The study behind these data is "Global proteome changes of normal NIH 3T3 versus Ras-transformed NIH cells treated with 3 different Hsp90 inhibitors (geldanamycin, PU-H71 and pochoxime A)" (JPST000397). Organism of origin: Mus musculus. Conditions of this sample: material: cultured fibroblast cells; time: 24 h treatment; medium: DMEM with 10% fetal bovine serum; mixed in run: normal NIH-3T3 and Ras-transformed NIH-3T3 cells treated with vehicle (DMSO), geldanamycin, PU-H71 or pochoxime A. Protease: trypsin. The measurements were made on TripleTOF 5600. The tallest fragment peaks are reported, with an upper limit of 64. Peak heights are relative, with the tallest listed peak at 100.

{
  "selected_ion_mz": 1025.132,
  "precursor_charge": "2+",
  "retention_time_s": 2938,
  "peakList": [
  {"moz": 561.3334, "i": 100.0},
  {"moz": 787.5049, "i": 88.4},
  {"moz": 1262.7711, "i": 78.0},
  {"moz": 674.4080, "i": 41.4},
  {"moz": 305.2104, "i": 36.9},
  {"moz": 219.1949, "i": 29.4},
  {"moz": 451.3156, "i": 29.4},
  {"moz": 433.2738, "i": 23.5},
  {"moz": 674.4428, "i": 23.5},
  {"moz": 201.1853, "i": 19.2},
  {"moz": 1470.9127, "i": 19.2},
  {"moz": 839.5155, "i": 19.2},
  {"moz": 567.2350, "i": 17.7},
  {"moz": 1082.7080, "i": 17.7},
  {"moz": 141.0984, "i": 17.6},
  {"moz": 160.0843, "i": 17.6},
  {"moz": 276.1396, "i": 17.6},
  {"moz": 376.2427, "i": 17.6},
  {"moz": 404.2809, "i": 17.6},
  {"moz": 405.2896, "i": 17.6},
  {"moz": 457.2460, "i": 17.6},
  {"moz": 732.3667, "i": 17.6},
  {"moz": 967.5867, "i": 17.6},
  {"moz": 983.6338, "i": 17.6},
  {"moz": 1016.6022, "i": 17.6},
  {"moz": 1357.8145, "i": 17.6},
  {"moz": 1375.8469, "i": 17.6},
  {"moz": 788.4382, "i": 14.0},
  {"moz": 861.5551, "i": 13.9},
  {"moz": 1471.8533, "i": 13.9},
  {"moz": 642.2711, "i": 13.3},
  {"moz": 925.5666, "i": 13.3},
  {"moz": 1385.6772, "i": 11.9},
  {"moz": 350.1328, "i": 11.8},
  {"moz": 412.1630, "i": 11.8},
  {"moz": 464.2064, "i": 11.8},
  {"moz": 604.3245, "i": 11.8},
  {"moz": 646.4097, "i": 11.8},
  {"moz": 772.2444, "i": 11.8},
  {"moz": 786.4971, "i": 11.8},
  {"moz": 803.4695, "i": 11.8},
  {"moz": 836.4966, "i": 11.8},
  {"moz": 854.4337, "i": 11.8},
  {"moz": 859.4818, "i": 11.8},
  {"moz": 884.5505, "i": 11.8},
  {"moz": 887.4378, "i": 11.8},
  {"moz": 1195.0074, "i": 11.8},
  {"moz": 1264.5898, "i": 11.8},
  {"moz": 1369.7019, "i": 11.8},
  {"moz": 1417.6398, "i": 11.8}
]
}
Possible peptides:
1. [+304.2054]-AGQLLPVVQFLQK[+304.2054] (99%)
PTMs: an iTRAQ 8-plex tag on the N-terminus and an iTRAQ 8-plex tag on K13
Formula: C82[13C]14H161N23[15N]2O23
Explained intensity: 53%
Bonds covered: 12 of 12
Protein's organism: Mus musculus
Observed mass: 2048.249 Da
Order not fixed by the main ion series: none
Assigned peaks: 561.3334: b3, 787.5049: b5, 1262.7711: y8, 674.4080: b4, 305.2104: cleaved tag, 451.3156: y1, 433.2738: b2, 1470.9127: b11, 839.5155: y4, 1082.7080: b8, 376.2427: b1, 967.5867: y5, 983.6338: b7, 1357.8145: b10, 1375.8469: y9, 884.5505: b6